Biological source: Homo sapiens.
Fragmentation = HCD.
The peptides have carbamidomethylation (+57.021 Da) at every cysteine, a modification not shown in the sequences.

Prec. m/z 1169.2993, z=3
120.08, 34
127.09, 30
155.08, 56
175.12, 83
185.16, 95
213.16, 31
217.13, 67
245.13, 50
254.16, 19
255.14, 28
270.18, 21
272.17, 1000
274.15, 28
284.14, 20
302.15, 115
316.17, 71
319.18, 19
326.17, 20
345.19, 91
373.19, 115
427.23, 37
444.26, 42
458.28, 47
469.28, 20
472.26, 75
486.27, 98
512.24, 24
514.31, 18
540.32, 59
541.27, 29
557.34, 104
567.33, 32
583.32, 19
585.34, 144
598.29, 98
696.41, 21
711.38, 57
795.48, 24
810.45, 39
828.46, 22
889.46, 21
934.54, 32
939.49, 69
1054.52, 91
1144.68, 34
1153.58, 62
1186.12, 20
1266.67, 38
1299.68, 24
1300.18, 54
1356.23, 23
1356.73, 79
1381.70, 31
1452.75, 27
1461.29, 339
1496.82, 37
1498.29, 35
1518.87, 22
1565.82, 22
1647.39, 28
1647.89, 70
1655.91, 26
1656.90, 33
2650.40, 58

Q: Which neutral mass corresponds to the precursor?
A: Using (m/z − 1.00728) × 3, the mass is 3504.876 Da.

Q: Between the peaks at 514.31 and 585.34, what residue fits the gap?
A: The gap comes to 71.03. The residue that fits is alanine (A), residue mass 71.04.

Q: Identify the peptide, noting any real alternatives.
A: LVGPFAPILVERPEPLPDLADLVDEVIGGPDPR [99%]

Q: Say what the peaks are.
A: 272.17 y2; 1461.29 y27(2+); 585.34 b6; 302.15 internal-GPF; 373.19 internal-GPFA; 557.34 a6; 598.29 y6; 185.16 a2; 1054.52 y10; 175.12 y1; 316.17 internal-PFA; 1647.89 y31(2+) iso1; 939.49 y9; 217.13 internal-PF-CO; 1153.58 y11; 711.38 y7; 155.08 internal-GP; 1300.18 y24(2+) iso1; 245.13 internal-PF; 810.45 y8; 1266.67 y12; 1496.82 y28(2+); 120.08 immonium F; 567.33 b6-H2O; 213.16 b2; 1381.70 y13; 127.09 internal-GP-CO; 541.27 y5; 1647.39 y31(2+); 255.14 y2-NH3; 1452.75 y14; 512.24 internal-PDLAD; 795.48 b8; 1299.68 y24(2+); 1356.23 y25(2+); 1565.82 y15; 1518.87 b14; 889.46 y17(2+); 270.18 b3; 326.17 internal-LPD; 254.16 y2-H2O; 514.31 b5

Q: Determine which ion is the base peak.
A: The ion at m/z 272.17 is y2, corresponding to the last 2 residues (PR), charge 1+.